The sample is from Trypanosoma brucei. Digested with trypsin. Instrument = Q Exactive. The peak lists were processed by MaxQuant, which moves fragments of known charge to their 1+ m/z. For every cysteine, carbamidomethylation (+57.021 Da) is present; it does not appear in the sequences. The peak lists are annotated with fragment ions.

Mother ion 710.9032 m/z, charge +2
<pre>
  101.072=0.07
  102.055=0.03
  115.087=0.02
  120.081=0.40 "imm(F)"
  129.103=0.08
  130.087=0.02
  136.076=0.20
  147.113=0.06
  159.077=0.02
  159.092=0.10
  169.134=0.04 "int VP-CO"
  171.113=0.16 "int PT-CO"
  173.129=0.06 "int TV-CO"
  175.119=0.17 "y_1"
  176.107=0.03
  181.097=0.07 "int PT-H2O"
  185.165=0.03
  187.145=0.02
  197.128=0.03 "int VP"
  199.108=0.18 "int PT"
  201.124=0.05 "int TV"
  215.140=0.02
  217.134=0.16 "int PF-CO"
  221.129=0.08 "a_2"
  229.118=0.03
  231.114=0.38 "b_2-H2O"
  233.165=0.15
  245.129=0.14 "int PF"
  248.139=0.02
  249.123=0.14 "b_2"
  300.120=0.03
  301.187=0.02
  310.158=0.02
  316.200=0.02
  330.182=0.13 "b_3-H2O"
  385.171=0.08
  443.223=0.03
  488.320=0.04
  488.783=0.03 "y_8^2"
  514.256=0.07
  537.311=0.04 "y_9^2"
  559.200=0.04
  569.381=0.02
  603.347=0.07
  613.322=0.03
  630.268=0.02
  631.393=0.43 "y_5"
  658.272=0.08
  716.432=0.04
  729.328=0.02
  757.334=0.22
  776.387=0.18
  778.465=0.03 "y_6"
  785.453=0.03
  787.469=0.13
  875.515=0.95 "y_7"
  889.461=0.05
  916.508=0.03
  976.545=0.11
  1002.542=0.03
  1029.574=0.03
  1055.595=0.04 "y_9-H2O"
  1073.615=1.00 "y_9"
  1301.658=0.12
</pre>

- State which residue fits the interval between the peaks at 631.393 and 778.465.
  With a residue mass of 147.068, phenylalanine (F) matches the gap of 147.072.

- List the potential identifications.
  1. FTVPTPFPFIVR [0.99]

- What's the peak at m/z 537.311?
  m/z 537.311 is due to y_9^2, that is, the last 9 residues (PTPFPFIVR), charge 2+.